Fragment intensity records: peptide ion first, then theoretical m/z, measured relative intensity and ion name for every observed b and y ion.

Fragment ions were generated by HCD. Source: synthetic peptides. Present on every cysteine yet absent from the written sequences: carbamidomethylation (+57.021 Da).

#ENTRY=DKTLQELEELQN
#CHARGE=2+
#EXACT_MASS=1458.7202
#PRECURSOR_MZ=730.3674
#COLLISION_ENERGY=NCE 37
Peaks
133.061 , 100 "y1"
244.129 , 27 "b2"
261.119 , 51 "y2"
345.177 , 24 "b3"
358.185 , 7 "b6++"
374.203 , 9 "y3"
414.727 , 1 "b7++"
458.261 , 23 "b4"
479.248 , 2 "b8++"
503.246 , 1 "y4"
586.320 , 25 "b5"
672.854 , 1 "y11++"
715.362 , 37 "b6"
828.446 , 25 "b7"
957.489 , 27 "b8"
1086.531 , 40 "b9"
1199.615 , 5 "b10"

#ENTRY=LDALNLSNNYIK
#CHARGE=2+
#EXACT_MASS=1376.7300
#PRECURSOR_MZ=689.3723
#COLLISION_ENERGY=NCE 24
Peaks
147.113 , 20 "y1"
229.118 , 45 "b2"
260.197 , 11 "y2"
300.155 , 100 "b3"
413.239 , 18 "b4"
423.260 , 6 "y3"
483.256 , 4 "y8++"
527.282 , 20 "b5"
537.303 , 5 "y4"
539.798 , 5 "y9++"
575.317 , 9 "y10++"
632.830 , 1 "y11++"
640.366 , 12 "b6"
651.346 , 16 "y5"
727.398 , 2 "b7"
738.378 , 88 "y6"
851.462 , 39 "y7"
955.484 , 1 "b9"
965.505 , 78 "y8"
1078.589 , 17 "y9"
1118.548 , 3 "b10"
1149.626 , 13 "y10"
1231.632 , 2 "b11"
1264.653 , 6 "y11"

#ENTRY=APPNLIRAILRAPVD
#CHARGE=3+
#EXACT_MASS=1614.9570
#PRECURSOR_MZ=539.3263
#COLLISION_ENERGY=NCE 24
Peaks
169.097 , 14 "b2"
675.914 , 3 "y12++"
724.441 , 100 "y13++"
772.967 , 3 "y14++"

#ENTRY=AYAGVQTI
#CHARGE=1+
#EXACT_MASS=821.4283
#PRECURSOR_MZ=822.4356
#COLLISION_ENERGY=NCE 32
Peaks
132.102 , 38 "y1"
233.150 , 11 "y2"
235.108 , 50 "b2"
306.145 , 32 "b3"
361.208 , 36 "y3"
363.166 , 100 "b4"
462.235 , 43 "b5"
588.335 , 3 "y6"
590.293 , 12 "b6"
691.341 , 8 "b7"

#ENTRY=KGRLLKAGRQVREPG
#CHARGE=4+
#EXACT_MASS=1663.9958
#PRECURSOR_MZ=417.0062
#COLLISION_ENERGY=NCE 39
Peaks
173.092 , 45 "y2"
327.554 , 1 "b9+++"
342.225 , 2 "b3"
403.263 , 3 "b11+++"
449.746 , 10 "y8++"
455.309 , 1 "b4"
458.236 , 9 "y4"
485.265 , 62 "y9++"
493.967 , 9 "y13+++"
512.974 , 100 "y14+++"
549.312 , 42 "y10++"
557.304 , 10 "y5"
568.393 , 18 "b5"
604.391 , 3 "b11++"
605.854 , 16 "y11++"
662.396 , 18 "y12++"
685.363 , 13 "y6"

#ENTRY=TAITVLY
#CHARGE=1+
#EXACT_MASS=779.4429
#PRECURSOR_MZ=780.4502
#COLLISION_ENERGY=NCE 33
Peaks
173.092 , 73 "b2"
182.081 , 9 "y1"
286.176 , 85 "b3"
295.165 , 64 "y2"
387.224 , 100 "b4"
486.292 , 61 "b5"
599.376 , 9 "b6"

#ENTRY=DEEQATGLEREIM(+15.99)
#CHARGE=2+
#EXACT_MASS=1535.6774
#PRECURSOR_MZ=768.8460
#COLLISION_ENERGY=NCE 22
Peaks
166.053 , 100 "y1"
245.077 , 19 "b2"
279.137 , 16 "y2"
374.119 , 22 "b3"
502.178 , 20 "b4"
564.281 , 18 "y4"
565.260 , 5 "b10++"
573.215 , 39 "b5"
582.290 , 11 "y10++"
629.781 , 23 "b11++"
646.811 , 19 "y11++"
674.263 , 20 "b6"
693.324 , 34 "y5"
806.408 , 13 "y6"
844.368 , 8 "b8"
863.429 , 63 "y7"
964.477 , 63 "y8"
973.411 , 7 "b9"
1035.514 , 44 "y9"
1129.512 , 7 "b10"
1163.573 , 12 "y10"
1258.555 , 12 "b11"
1371.639 , 57 "b12"

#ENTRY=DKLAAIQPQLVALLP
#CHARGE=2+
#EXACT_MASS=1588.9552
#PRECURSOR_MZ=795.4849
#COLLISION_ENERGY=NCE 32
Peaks
116.071 , 81 "y1"
229.155 , 56 "y2"
244.129 , 9 "b2"
357.213 , 8 "b3"
370.719 , 3 "b7++"
428.250 , 17 "b4"
483.274 , 42 "b9++"
499.287 , 24 "b5"
539.816 , 100 "b10++"
589.351 , 80 "b11++"
612.372 , 82 "b6"
624.869 , 57 "b12++"
681.411 , 9 "b13++"
740.430 , 59 "b7"
837.483 , 5 "b8"
850.540 , 3 "y8"
965.541 , 35 "b9"
978.598 , 4 "y9"
1078.625 , 44 "b10"
1091.682 , 2 "y10"
1162.719 , 3 "y11"
1177.694 , 18 "b11"
1233.757 , 7 "y12"
1248.731 , 75 "b12"
1346.841 , 2 "y13"
1361.815 , 30 "b13"
1474.899 , 5 "b14"